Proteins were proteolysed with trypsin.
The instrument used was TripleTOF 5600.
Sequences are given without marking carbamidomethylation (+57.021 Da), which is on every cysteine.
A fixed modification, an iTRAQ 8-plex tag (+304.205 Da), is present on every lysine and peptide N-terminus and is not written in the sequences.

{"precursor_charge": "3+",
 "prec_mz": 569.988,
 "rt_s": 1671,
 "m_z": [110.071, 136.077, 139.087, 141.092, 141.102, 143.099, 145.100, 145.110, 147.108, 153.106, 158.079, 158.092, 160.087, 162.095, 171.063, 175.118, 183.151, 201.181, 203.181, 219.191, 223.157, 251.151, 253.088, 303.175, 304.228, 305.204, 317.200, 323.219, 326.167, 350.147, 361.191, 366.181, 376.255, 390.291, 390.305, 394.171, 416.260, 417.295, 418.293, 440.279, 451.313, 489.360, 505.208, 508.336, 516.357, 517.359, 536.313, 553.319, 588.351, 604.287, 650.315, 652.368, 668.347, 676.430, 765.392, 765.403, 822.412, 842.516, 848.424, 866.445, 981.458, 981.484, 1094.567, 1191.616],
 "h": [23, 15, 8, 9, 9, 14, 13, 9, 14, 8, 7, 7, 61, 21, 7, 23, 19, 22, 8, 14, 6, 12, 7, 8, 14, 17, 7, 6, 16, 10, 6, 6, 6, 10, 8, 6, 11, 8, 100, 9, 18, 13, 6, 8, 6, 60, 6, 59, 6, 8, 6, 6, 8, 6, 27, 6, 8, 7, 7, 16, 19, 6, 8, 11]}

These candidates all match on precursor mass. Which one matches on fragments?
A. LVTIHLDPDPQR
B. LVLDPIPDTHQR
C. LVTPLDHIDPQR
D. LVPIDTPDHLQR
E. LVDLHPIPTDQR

Choice D (LVPIDTPDHLQR). How many b and y ions match? 5 for A, 7 for B, 6 for C, 13 for D and 5 for E.

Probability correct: 0.99
Fragment matches: y1 = 175.118, y2 = 303.175, y3 = 416.260, y4 = 553.319, y5 = 668.347, y6 = 765.403, y7 = 866.445, y8 = 981.484, y9 = 1094.567, y10 = 1191.616, b1 = 418.293, b2 = 517.359, b5 = 842.516, y1-NH3 = 158.092, y5-NH3^2 = 326.167, y7-H2O = 848.424, a1 = 390.305, int HL = 251.151, int PDH = 350.147, Imm-H = 110.071